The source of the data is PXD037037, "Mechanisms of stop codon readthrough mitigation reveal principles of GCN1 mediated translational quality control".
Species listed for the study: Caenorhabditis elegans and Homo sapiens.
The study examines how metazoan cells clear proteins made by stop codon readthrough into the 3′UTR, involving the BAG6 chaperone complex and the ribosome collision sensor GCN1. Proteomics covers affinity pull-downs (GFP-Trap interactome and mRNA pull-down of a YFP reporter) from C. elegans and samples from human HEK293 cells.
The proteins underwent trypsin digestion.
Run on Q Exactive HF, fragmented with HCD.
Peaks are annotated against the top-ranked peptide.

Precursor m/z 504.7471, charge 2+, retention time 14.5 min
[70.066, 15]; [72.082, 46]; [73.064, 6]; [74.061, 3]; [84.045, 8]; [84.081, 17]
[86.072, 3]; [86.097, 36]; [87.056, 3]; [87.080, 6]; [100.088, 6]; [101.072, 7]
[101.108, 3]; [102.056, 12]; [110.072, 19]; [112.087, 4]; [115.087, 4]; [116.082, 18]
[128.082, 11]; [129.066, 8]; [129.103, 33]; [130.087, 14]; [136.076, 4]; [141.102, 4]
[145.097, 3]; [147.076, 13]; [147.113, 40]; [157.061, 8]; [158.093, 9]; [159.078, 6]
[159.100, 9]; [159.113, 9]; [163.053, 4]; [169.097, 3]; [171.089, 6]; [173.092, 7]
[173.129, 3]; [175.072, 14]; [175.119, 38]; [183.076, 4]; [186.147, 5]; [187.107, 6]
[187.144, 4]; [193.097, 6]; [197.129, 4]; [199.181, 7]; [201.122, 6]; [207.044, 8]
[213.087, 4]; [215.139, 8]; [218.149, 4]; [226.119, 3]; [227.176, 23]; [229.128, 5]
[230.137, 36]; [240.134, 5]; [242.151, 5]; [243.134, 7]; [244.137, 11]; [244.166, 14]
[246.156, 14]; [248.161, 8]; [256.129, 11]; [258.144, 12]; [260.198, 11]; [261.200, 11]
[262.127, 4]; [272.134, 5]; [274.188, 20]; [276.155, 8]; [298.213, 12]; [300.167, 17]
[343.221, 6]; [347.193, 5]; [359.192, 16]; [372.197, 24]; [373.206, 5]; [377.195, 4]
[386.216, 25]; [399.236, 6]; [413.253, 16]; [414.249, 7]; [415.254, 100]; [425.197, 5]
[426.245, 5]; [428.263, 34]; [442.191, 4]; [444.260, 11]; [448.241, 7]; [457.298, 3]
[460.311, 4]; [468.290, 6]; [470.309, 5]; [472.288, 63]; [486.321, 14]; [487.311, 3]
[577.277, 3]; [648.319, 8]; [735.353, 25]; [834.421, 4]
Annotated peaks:
147.113  y1 +K
276.155  y2 +E
347.193  y3 +A
448.241  y4 +T
577.277  y5 +E
648.319  y6 +A
735.353  y7 +S
834.421  y8 +V
175.072  b2 +SS
129.103  y1-H2O
130.087  y1-NH3
258.144  y2-H2O
157.061  b2-H2O
256.129  b3-H2O
147.076  a2
72.082  immonium V
74.061  immonium T
84.045  immonium E-H2O
84.081  immonium K-NH3
101.108  immonium K
102.056  immonium E
Interpretation: SSVSAETAEK (99%)
Modifications: none | Calculated monoisotopic mass: 1007.4771 Da | Precursor error: +2.5 ppm | Explained intensity: 25% | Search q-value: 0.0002 | Protein's organism: Caenorhabditis elegans | Precursor neutral mass: 1007.480 Da | Order taken from the database: none